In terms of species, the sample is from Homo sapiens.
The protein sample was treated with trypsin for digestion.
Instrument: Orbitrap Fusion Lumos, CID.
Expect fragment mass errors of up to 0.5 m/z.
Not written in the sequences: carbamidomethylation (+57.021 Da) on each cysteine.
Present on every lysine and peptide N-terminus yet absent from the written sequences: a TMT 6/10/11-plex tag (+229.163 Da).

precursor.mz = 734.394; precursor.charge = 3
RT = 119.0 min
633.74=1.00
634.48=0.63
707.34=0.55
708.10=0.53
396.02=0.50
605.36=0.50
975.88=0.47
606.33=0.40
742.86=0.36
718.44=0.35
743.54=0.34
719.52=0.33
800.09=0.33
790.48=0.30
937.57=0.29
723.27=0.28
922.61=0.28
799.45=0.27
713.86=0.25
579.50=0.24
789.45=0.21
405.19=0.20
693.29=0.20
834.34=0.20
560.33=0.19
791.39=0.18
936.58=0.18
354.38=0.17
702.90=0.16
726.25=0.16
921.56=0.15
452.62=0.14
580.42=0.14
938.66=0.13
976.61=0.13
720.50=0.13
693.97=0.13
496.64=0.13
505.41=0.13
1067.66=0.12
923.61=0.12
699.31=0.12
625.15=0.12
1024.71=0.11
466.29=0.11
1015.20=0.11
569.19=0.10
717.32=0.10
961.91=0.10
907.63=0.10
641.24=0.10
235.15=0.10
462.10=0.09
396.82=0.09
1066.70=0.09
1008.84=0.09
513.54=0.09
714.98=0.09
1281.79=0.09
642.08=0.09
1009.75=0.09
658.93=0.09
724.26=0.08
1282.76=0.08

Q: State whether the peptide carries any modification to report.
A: No modifications to list.

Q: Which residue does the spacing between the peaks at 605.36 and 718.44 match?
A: Spacing 113.08 -> leucine or isoleucine (L/I), residue mass 113.08.

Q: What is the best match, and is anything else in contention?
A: {"HVIQTLSQEFALSQHPH": "99%"}

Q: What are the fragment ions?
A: 633.74 b9^2+ | 605.36 y5 | 742.86 b11^2+ | 718.44 y6 | 579.50 b3 or y15^3+ | 789.45 y7 | 936.58 y8 | 354.38 b4^2+ | 921.56 b6 | 466.29 b2 | 569.19 b8^2+ | 235.15 y2-H2O